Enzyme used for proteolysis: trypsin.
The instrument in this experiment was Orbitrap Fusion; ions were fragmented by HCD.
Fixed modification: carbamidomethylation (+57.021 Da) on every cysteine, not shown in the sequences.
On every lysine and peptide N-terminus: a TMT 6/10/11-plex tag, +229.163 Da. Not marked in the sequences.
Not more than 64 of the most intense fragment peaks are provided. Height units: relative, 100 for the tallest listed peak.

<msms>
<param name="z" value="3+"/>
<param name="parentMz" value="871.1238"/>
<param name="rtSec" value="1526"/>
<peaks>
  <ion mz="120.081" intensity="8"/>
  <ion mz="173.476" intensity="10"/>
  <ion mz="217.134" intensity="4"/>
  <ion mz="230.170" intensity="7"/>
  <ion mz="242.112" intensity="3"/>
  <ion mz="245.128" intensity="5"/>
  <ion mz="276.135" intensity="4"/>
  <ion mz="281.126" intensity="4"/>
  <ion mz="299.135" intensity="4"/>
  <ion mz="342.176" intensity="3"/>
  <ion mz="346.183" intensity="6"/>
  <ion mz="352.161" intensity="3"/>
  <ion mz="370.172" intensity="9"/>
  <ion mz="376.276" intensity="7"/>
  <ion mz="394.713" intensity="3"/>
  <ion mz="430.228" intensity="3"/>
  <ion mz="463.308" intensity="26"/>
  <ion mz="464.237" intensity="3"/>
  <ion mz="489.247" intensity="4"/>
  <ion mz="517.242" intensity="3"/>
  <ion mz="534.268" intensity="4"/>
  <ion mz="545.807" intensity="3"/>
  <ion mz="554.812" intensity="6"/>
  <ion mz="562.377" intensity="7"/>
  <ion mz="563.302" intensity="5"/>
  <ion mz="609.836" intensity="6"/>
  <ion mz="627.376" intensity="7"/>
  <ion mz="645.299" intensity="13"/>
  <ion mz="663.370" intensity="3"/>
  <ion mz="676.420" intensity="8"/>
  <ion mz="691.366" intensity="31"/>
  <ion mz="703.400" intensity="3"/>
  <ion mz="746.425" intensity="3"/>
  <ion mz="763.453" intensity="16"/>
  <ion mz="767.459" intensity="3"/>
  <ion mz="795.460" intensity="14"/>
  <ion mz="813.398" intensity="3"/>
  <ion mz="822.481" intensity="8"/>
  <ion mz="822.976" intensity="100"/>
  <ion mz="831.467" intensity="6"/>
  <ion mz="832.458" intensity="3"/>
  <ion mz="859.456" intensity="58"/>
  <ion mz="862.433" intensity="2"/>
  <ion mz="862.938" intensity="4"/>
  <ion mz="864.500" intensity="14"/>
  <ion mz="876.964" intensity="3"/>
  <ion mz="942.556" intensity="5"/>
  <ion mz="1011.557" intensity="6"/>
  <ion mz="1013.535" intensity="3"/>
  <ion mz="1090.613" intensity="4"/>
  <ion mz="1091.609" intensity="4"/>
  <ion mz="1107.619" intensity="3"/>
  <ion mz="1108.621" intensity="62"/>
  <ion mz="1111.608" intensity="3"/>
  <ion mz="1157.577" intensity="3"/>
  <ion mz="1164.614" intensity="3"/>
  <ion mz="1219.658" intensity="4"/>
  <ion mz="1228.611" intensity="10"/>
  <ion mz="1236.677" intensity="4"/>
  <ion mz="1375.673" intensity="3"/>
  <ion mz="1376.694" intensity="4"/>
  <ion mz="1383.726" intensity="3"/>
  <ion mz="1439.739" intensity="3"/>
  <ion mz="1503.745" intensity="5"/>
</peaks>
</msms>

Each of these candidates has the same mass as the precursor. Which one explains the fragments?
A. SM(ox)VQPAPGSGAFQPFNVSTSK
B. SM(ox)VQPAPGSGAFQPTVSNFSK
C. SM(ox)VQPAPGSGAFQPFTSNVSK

Answer: C
Matched b and y ion counts: 18 for A, 17 for B and 20 for C.

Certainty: almost certain, 99%
Assigned peaks: imm(F) 120.08; internal-PF-CO 217.13; whole tag 230.17; internal-PGS 242.11; internal-PF 245.13; internal-FQ 276.14; internal-PGSG 299.14; internal-PGSGA 370.17; y1 376.28; y2 463.31; b2 464.24; internal-PGSGAF 517.24; y8-H2O++ 545.81; y8++ 554.81; y3 562.38; b3 563.30; y9-H2O++ 609.84; a4 663.37; y4 676.42; b4 691.37; y5-NH3 746.43; y5 763.45; b6-CH4SO 795.46; b6 859.46; y6 864.50; y15++ 876.96; y7 1011.56; b8 1013.54; y8-H2O 1090.61; y8-NH3 1091.61; y8 1108.62; b10 1157.58; y9-NH3 1219.66; b11 1228.61; y9 1236.68; b12 1375.67; b13 1503.75